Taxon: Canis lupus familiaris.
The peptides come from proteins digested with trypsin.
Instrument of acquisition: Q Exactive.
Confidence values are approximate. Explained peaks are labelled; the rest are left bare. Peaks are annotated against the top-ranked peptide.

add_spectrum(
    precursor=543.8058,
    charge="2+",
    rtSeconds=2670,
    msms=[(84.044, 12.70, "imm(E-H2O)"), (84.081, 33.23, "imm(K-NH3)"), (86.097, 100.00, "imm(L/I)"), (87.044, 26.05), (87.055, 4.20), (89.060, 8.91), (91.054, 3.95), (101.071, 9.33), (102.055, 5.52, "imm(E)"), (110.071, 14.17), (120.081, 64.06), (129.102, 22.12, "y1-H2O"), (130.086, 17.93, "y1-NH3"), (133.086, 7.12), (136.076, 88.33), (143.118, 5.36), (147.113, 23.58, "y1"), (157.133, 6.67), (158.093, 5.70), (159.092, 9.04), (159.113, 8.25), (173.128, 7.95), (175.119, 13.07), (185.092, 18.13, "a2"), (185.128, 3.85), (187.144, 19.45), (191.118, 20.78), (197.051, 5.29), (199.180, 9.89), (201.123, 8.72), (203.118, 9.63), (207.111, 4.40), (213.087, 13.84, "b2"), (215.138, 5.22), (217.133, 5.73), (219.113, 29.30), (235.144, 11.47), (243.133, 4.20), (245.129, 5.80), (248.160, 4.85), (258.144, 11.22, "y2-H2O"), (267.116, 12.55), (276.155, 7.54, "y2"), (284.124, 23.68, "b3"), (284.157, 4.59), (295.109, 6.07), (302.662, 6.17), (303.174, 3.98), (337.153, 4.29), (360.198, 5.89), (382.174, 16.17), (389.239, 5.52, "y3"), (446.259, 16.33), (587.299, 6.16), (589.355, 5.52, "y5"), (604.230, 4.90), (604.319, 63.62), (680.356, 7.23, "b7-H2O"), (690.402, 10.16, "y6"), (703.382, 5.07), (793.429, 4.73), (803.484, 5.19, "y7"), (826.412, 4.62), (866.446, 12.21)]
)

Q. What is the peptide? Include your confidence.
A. DPALTSILEK, probability 99%
Further peaks fit a co-eluting peptide: FAYVPFGAGR, 2+, precursor 542.78. Ions: y1 175.119, b2 219.113, y4 360.198, b3 382.174, y6 604.319, y8 866.446